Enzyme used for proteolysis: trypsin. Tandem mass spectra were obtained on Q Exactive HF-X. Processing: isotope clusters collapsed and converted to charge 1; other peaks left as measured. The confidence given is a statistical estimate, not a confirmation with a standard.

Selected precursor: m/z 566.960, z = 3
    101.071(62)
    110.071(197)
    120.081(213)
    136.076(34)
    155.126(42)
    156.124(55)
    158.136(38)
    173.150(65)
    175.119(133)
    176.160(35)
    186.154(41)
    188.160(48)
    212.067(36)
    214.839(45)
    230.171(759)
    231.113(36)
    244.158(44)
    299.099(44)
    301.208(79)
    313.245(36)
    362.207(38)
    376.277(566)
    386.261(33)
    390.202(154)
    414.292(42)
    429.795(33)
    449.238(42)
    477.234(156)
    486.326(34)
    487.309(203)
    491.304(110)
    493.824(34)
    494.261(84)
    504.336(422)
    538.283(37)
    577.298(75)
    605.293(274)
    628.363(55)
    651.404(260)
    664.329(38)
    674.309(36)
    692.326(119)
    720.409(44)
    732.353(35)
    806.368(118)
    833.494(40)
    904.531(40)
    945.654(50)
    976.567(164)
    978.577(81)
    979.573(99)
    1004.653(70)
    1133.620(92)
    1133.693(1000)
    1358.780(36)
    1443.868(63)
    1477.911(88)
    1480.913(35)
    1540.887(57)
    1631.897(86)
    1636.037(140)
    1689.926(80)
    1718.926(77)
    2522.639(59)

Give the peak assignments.
230.171 intact tag
376.277 y1
504.336 y2
605.293 b3
651.404 y3
120.081 F immonium
487.309 y2-NH3
477.234 b2
390.202 b1
692.326 b4
806.368 b5
577.298 a3
101.071 Q immonium
244.158 y2-NH3^2
449.238 a2
362.207 a1
664.329 a4
674.309 b4-H2O
486.326 y2-H2O

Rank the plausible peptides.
{"[TMT6plex]-C[Carbamidomethyl]SQSNNQFQK[TMT6plex]": "secure"}

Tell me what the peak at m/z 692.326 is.
At m/z 692.326: b4, corresponding to the first 4 residues (CSQS), charge 1+.

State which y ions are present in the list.
y1, y2 and y3.

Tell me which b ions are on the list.
b1, b2, b3, b4 and b5.

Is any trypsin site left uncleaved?
Missed sites: 0.